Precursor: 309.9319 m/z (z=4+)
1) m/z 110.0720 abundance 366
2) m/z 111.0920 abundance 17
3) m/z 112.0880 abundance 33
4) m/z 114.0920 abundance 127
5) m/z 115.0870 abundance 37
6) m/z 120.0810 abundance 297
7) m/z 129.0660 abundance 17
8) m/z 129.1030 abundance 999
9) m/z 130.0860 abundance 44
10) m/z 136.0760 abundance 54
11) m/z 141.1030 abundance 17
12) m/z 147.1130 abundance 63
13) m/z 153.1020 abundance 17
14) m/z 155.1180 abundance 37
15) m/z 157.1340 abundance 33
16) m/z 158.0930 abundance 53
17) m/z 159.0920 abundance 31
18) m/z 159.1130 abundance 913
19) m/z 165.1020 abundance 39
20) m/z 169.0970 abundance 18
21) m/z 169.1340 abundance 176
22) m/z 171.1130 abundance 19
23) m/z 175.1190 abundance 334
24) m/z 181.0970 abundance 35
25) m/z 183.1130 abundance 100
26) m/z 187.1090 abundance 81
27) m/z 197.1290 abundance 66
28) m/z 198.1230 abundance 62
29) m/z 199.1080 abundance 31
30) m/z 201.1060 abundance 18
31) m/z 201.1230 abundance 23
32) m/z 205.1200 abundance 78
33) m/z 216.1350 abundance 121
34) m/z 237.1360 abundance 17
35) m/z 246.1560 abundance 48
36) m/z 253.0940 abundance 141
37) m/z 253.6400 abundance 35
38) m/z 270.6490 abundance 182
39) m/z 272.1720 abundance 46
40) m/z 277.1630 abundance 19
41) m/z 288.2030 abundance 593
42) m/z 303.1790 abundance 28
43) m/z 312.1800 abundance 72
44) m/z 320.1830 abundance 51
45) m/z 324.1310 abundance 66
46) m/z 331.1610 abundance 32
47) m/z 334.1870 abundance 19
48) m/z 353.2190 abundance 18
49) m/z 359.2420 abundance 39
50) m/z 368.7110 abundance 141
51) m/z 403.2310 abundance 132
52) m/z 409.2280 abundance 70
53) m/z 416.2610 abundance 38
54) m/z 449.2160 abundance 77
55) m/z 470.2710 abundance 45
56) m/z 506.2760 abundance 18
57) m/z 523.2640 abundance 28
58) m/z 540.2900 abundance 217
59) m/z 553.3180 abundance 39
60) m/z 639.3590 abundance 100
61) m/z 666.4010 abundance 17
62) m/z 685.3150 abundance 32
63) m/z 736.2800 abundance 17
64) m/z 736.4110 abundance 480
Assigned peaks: Imm-H 110.07 | Imm-R-NH3 112.09 | y1-NH3 158.09 | a2 159.11 | b2-H2O 169.10 | int PV-CO 169.13 | y1 175.12 | b2 187.11 | int PV 197.13 | int SK-H2O 198.12 | int SK 216.14 | int VH 237.14 | int HD 253.09 | y4 2+ 270.65 | y2 288.20 | y5 2+ 320.18 | int PVH 334.19 | y6 2+ 368.71 | y3 403.23 | int PVHD 449.22 | y4-NH3 523.26 | y4 540.29 | y5 639.36 | y6 736.41
Sequences that fit:
- VSVSKPVHDLR: very high
Mods: none | Chemical formula: C54H93N17O16 | Monoisotopic mass: 1235.6986 Da | Mass error: -0.1 ppm | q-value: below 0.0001 | Protein match: 7alpha-cephem-methoxylase P8 chain related protein (NCU00847, Q7SD92) | Residues: 79-89 | Taxon: Neurospora crassa | Precursor neutral mass: 1235.698 Da

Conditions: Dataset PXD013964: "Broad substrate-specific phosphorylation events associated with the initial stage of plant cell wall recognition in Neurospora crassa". In terms of species, the sample is from Neurospora crassa. The peptides result from digestion with trypsin. The spectra were recorded on Q Exactive.